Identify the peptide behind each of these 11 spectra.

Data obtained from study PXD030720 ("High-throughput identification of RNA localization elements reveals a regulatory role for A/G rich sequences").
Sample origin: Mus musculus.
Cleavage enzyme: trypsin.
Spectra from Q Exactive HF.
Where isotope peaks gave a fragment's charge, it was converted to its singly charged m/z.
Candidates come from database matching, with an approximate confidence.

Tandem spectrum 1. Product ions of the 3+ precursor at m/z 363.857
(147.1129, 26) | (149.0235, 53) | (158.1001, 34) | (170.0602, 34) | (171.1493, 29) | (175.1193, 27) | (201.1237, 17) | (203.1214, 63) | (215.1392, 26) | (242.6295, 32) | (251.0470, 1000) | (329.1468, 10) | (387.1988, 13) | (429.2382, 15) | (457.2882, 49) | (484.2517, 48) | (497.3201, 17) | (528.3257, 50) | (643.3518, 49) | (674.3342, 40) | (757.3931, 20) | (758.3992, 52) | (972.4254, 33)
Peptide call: WTKPVEDSK - highly likely, 90%
Intensity explained: 4%
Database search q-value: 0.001
From protein: NADH dehydrogenase (Ubiquinone) flavoprotein 3 (Ndufv3, Q91WP8)
Labelled peaks:
147.1129 y1
674.3342 y6

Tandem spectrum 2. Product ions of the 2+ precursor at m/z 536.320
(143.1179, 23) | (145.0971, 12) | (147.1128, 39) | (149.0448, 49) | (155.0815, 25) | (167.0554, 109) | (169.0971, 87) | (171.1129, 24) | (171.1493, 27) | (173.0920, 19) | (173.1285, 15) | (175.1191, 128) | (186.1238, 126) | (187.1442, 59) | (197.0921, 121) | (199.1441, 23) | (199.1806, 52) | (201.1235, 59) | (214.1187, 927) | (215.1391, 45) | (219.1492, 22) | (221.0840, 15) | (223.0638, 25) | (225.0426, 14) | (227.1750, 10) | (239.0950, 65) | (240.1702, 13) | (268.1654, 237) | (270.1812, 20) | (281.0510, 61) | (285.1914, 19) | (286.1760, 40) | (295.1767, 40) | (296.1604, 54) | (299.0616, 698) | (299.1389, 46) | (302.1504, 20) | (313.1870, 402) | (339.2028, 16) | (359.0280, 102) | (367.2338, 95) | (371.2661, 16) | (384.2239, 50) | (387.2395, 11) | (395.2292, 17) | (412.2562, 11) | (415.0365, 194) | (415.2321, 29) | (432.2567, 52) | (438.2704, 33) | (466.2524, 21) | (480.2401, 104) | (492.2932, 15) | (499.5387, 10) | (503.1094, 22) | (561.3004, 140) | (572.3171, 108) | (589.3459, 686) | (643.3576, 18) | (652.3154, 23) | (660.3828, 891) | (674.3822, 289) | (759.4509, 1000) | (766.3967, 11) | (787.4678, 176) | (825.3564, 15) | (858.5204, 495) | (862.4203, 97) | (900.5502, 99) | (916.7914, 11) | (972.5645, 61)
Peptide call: VNVVAPGFIR - almost certain, 99%
Intensity explained: 67%
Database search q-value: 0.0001
From protein: 3-oxoacyl-[acyl-carrier-protein] reductase (Cbr4, Q91VT4)
Labelled peaks:
175.1191 y1
492.2932 y4
589.3459 y5
295.1767 y5^2
660.3828 y6
759.4509 y7
858.5204 y8
972.5645 y9
214.1187 b2
313.1870 b3
412.2562 b4
572.3171 y5-NH3
643.3576 y6-NH3
197.0921 b2-NH3
296.1604 b3-NH3
395.2292 b4-NH3
186.1238 a2
285.1914 a3
143.1179 VA-CO internal
155.0815 PG internal
169.0971 AP internal
171.1129 VA internal
171.1493 VV-CO internal
199.1441 VV internal
268.1654 VAP internal
270.1812 VVA internal
302.1504 PGF internal
367.2338 VVAP internal
384.2239 NVVA internal
415.2321 PGFI internal

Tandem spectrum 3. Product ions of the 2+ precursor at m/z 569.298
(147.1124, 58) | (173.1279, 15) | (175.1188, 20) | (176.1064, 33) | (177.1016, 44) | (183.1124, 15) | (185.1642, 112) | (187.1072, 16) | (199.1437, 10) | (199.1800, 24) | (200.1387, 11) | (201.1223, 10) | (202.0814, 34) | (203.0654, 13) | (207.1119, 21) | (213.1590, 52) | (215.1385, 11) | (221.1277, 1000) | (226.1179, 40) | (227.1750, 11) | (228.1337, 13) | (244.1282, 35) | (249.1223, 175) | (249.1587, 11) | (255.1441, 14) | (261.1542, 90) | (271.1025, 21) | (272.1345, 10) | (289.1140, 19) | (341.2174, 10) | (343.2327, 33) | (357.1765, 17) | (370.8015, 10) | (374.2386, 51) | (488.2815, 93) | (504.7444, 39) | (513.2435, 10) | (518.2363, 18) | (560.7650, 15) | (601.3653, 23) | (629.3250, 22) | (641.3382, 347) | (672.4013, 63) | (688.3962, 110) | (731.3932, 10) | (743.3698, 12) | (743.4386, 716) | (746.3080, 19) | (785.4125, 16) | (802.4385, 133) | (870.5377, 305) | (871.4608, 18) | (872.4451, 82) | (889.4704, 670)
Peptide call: TFSNSLNLNK - almost certain, 99%
Intensity explained: 57%
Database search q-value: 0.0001
Labelled peaks:
147.1124 y1
261.1542 y2
374.2386 y3
488.2815 y4
601.3653 y5
688.3962 y6
802.4385 y7
889.4704 y8
249.1223 b2
244.1282 y2-NH3
785.4125 y7-NH3
871.4608 y8-H2O
872.4451 y8-NH3
221.1277 a2
173.1279 SL-CO internal
183.1124 SL-H2O internal
200.1387 LN-CO internal
201.1223 SL internal
202.0814 SN internal
228.1337 LN internal
271.1025 SNS-H2O internal
289.1140 SNS internal
341.2174 LNL internal

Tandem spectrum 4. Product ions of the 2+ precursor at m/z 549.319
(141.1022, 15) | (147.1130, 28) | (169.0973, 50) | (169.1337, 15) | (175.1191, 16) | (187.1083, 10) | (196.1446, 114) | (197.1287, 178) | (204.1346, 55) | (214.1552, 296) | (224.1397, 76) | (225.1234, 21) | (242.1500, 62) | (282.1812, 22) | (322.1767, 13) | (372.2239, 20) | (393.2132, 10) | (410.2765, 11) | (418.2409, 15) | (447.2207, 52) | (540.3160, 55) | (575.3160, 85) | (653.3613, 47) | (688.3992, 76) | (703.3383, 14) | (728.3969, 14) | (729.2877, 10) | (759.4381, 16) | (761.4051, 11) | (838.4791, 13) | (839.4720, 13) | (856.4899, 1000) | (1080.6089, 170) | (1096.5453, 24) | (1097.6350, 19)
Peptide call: QLPAIKNEGK - almost certain, 99%
Intensity explained: 77%
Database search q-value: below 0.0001
From protein: Poly [ADP-ribose] polymerase 1 (Parp1, P11103)
Labelled peaks:
147.1130 y1
204.1346 y2
447.2207 y4
575.3160 y5
688.3992 y6
759.4381 y7
856.4899 y8
242.1500 b2
187.1083 y2-NH3
838.4791 y8-H2O
224.1397 b2-H2O
225.1234 b2-NH3
322.1767 b3-NH3
393.2132 b4-NH3
214.1552 a2
540.3160 precursor-H2O^2
1097.6350 precursor
141.1022 PA-CO internal
169.0973 PA internal
282.1812 LPA internal
410.2765 PAIK internal
653.3613 PAIKNE internal

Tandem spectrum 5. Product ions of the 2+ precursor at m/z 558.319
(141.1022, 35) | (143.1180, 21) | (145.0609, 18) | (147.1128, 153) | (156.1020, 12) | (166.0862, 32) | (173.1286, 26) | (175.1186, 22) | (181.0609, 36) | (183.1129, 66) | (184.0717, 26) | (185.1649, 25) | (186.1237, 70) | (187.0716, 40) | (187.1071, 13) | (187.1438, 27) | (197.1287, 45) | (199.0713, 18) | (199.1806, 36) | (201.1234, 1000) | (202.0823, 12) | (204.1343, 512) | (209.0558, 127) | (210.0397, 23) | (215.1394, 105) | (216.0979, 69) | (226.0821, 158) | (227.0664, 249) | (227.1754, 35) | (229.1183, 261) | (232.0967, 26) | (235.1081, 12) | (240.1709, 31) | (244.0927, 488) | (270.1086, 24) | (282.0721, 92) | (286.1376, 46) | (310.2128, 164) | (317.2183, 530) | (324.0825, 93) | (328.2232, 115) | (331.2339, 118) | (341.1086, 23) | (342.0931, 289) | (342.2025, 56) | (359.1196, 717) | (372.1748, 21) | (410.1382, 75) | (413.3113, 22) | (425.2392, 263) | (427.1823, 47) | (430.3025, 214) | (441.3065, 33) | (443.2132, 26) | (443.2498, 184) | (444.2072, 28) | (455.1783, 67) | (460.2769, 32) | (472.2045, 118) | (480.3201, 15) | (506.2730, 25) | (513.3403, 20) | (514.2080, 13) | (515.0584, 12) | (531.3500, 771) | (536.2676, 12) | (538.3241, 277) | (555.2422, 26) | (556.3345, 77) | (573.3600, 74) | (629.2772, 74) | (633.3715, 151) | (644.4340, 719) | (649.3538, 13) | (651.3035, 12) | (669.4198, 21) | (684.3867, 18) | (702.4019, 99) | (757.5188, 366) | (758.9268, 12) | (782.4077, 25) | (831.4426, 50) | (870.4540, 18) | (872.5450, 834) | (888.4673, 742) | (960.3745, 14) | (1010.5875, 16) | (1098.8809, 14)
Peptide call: DQDLITIIGK - almost certain, 99%
Intensity explained: 72%
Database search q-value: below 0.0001
From protein: Vigilin (Hdlbp, Q8VDJ3)
Labelled peaks:
147.1128 y1
204.1343 y2
317.2183 y3
430.3025 y4
531.3500 y5
644.4340 y6
757.5188 y7
872.5450 y8
244.0927 b2
359.1196 b3
472.2045 b4
186.1237 y2-H2O
187.1071 y2-NH3
513.3403 y5-H2O
226.0821 b2-H2O
227.0664 b2-NH3
341.1086 b3-H2O
342.0931 b3-NH3
455.1783 b4-NH3
216.0979 a2
444.2072 a4
187.1438 IT-CO internal
197.1287 IT-H2O internal
199.1806 LI-CO internal
201.1234 DL-CO internal
215.1394 IT internal
227.1754 LI internal
229.1183 DL internal
310.2128 LIT-H2O internal
328.2232 LIT internal
342.2025 DLI internal
441.3065 LITI internal
443.2498 DLIT internal

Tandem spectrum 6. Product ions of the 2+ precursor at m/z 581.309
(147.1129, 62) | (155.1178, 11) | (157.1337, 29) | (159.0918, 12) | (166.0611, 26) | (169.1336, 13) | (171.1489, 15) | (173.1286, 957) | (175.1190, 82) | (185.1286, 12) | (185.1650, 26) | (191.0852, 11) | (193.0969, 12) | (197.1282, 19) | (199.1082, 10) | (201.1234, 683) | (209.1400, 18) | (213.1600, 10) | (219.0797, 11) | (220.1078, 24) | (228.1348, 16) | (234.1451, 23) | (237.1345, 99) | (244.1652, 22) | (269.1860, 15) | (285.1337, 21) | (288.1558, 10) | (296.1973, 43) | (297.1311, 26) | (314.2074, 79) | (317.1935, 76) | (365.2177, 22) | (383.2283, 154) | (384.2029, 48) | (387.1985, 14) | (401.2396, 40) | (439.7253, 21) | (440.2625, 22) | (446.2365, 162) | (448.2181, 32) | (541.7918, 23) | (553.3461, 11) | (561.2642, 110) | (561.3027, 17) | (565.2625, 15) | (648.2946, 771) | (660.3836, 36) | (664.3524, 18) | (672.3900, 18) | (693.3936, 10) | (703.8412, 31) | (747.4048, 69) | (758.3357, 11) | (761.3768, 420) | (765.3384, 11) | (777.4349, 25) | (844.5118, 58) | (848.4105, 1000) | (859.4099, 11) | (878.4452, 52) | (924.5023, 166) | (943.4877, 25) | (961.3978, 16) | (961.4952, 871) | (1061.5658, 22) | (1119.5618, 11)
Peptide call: SILSISDEAAR - almost certain, 99%
Intensity explained: 80%
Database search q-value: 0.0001
From protein: Cysteine--tRNA ligase, cytoplasmic (Cars1, Q9ER72)
Labelled peaks:
175.1190 y1
317.1935 y3
446.2365 y4
561.2642 y5
648.2946 y6
761.3768 y7
848.4105 y8
961.4952 y9
201.1234 b2
314.2074 b3
401.2396 b4
943.4877 y9-H2O
296.1973 b3-H2O
383.2283 b4-H2O
173.1286 a2
288.1558 SIS internal

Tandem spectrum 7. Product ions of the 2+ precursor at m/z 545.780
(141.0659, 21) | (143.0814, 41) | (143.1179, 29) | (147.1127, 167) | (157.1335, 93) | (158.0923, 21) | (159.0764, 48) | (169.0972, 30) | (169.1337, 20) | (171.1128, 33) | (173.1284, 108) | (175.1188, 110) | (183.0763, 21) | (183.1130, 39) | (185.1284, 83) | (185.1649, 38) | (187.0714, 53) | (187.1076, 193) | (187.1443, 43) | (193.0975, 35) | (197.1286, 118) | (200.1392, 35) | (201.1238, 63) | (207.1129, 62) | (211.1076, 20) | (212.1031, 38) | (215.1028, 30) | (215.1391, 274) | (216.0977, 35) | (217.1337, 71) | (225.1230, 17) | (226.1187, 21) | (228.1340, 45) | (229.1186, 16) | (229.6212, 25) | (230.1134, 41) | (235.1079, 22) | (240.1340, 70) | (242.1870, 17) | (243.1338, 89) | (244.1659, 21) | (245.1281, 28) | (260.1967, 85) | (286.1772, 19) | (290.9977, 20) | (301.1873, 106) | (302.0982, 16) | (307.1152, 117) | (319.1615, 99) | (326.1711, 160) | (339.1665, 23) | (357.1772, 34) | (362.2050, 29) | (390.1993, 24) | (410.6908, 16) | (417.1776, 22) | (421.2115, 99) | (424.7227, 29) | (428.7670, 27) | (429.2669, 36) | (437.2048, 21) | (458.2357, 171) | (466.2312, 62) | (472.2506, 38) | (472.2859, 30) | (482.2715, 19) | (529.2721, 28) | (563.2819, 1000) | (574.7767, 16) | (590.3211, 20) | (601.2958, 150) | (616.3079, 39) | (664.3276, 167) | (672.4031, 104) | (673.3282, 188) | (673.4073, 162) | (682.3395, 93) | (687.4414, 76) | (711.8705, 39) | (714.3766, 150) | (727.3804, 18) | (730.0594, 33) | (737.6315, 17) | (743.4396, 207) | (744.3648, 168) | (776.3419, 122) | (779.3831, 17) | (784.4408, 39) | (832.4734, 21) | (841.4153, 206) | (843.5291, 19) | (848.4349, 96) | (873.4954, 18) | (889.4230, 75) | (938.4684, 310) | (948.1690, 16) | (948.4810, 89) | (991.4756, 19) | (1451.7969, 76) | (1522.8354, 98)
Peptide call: AASFLNADGPK - highly likely, 90%
Intensity explained: 12%
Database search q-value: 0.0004
From protein: SH3 and PX domain-containing protein 2B (Sh3pxd2b, A2AAY5)
Labelled peaks:
147.1127 y1
244.1659 y2
301.1873 y3
601.2958 y6
714.3766 y7
948.4810 y9
143.0814 b2
230.1134 b3
466.2312 y9-NH3^2
212.1031 b3-H2O
472.2506 b5-H2O

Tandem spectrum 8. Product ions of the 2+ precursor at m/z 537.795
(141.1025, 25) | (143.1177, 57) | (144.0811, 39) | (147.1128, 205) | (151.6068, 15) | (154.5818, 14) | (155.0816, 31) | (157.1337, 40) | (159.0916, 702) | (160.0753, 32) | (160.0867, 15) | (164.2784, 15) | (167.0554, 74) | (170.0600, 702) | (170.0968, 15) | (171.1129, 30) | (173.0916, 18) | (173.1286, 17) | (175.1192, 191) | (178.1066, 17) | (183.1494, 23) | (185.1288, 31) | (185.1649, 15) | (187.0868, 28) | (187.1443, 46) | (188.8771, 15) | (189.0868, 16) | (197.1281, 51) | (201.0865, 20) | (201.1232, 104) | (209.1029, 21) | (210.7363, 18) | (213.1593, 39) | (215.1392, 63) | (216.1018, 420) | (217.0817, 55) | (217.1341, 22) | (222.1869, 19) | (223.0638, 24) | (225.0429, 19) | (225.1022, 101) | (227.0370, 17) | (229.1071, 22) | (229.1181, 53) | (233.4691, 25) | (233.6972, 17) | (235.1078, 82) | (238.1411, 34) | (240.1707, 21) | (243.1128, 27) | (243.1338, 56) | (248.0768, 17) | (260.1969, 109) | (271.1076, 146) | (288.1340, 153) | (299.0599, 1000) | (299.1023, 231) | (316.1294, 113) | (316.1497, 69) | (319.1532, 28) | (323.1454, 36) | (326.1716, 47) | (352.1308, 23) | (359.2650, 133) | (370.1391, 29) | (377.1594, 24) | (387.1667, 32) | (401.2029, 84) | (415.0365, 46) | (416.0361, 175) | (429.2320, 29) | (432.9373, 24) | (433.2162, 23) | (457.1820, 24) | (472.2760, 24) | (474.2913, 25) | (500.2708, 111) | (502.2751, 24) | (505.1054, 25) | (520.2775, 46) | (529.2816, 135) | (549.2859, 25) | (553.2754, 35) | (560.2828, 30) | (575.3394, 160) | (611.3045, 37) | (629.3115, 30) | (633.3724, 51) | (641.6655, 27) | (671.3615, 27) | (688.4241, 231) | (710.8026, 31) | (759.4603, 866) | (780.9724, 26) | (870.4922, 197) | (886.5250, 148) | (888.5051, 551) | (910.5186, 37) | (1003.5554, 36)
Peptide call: WEALTDVLK - almost certain, 99%
Intensity explained: 41%
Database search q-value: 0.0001
From protein: DNA repair endonuclease XPF (Ercc4, Q9QZD4)
Labelled peaks:
147.1128 y1
260.1969 y2
359.2650 y3
474.2913 y4
575.3394 y5
688.4241 y6
759.4603 y7
888.5051 y8
316.1294 b2
387.1667 b3
870.4922 y8-H2O
288.1340 a2
529.2816 precursor-NH3^2
316.1497 TDV internal
401.2029 ALTD internal
429.2320 LTDV internal
159.0916 immonium W

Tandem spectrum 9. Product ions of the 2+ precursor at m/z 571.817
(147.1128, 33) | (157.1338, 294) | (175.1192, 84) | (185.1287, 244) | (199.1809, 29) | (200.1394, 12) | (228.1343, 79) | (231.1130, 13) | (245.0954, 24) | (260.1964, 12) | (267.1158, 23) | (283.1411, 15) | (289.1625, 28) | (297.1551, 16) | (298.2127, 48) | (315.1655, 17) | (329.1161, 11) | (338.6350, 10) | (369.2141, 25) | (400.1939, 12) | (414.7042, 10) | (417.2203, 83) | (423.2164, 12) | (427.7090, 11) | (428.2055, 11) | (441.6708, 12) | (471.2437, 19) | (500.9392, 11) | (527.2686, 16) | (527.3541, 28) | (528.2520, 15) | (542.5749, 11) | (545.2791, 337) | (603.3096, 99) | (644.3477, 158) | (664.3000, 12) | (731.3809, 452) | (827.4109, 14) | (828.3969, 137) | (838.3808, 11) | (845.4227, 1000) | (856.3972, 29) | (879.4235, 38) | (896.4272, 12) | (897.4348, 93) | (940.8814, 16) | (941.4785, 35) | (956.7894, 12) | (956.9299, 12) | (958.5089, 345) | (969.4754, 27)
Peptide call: ALINSVQQNR - almost certain, 99%
Intensity explained: 84%
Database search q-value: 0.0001
From protein: Non-structural maintenance of chromosomes element 4 (Nsmce4a, G3XA30)
Labelled peaks:
175.1192 y1
289.1625 y2
417.2203 y3
545.2791 y4
644.3477 y5
731.3809 y6
845.4227 y7
423.2164 y7^2
958.5089 y8
185.1287 b2
298.2127 b3
400.1939 y3-NH3
527.2686 y4-H2O
528.2520 y4-NH3
827.4109 y7-H2O
828.3969 y7-NH3
414.7042 y7-NH3^2
941.4785 y8-NH3
471.2437 y8-NH3^2
157.1338 a2
200.1394 IN-CO internal
228.1343 IN internal
297.1551 INS-H2O internal
315.1655 INS internal

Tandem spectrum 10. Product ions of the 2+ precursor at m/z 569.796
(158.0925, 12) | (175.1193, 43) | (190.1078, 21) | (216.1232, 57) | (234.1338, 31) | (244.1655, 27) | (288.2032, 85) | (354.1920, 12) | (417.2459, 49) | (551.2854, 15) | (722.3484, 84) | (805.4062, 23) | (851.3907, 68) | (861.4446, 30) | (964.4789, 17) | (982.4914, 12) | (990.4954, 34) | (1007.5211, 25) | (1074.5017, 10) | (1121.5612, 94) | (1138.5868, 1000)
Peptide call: RYSSLDELR - almost certain, 99%
Intensity explained: 78%
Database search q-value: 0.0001
From protein: Gag protein (gag, Q7TQ39)
Labelled peaks:
175.1193 y1
288.2032 y2
417.2459 y3
982.4914 y8
722.3484 b6
851.3907 b7
964.4789 b8
158.0925 y1-NH3
1138.5868 precursor

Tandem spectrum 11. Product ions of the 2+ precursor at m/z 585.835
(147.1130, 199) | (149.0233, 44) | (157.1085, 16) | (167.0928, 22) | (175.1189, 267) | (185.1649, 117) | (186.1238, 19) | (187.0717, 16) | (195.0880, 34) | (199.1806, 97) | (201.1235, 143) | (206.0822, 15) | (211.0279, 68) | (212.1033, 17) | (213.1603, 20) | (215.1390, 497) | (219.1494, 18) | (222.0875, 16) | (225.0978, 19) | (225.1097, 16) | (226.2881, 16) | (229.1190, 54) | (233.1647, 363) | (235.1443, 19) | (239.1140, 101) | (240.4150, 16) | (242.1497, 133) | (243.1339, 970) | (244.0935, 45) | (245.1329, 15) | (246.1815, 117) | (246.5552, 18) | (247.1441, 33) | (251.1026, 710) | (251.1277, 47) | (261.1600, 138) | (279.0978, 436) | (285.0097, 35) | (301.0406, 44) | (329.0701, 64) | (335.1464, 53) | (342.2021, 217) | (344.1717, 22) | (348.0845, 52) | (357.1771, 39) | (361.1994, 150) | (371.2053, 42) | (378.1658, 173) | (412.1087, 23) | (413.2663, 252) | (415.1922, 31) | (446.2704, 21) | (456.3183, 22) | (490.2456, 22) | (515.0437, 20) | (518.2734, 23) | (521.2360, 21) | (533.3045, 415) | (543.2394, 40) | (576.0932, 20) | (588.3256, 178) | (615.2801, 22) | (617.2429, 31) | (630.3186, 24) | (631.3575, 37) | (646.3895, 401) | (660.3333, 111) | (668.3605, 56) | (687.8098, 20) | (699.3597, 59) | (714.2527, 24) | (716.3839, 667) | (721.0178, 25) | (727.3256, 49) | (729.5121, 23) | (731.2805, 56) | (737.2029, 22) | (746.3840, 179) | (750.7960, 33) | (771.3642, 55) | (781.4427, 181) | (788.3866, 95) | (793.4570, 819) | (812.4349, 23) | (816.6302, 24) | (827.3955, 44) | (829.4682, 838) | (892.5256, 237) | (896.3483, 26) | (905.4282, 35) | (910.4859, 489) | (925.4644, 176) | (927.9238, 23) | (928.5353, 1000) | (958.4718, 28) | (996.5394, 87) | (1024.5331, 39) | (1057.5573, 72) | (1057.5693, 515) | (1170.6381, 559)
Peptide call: IEVIQNLWR - almost certain, 99%
Intensity explained: 42%
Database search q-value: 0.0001
From protein: Ribosome assembly protein METTL17, mitochondrial (Mettl17, Q3U2U7)
Labelled peaks:
175.1189 y1
361.1994 y2
588.3256 y4
716.3839 y5
829.4682 y6
928.5353 y7
1057.5693 y8
243.1339 b2
342.2021 b3
157.1085 y1-H2O
344.1717 y2-NH3
699.3597 y5-NH3
812.4349 y6-NH3
215.1390 a2
185.1649 VI-CO internal
201.1235 EV-CO internal
213.1603 VI internal
229.1190 EV internal
242.1497 IQ internal